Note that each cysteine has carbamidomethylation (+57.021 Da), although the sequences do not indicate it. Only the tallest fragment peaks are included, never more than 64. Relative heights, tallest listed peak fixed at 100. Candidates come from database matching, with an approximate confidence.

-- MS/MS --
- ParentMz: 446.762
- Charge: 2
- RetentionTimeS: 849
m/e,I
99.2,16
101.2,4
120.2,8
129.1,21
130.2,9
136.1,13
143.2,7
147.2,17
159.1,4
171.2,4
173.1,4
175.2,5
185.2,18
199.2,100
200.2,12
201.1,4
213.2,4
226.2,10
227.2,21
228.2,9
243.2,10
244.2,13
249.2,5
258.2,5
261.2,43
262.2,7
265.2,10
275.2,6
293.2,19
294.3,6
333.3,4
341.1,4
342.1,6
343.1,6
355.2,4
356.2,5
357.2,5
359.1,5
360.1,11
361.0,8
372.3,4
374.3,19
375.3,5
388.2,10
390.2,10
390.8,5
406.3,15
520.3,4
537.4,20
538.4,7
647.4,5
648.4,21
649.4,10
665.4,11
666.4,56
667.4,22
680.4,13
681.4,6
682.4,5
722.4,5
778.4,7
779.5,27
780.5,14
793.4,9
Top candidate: LIEYINK
Match probability: 0.99
Intensity explained: 57% | Cleavages seen: 6 of 6 | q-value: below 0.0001 | Protein: Argininosuccinate synthase (argG, A9A1K3) | Position in protein: 236-242 | Order taken from the database: none
Labelled peaks:
y1-18: 129.1
immonium Y: 136.1
y1: 147.2
a2: 199.2
b2: 227.2
y2-18: 243.2
y2-17: 244.2
y2: 261.2
b3: 356.2
y3: 374.3
y3 M+1: 375.3
y6^2+: 390.2
y4-17: 520.3
y4: 537.4
y4 M+1: 538.4
y5-18: 648.4
y5: 666.4
y5 M+1: 667.4
y6: 779.5
y6 M+1: 780.5

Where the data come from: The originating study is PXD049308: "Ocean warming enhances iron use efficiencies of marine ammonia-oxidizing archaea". Species of origin: Nitrosopumilus maritimus SCM1. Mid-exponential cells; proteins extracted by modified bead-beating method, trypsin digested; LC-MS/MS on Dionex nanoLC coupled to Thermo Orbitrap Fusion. Proteins were proteolysed with trypsin. Instrument of acquisition: Orbitrap Fusion. Fragment tolerance: 0.5 m/z.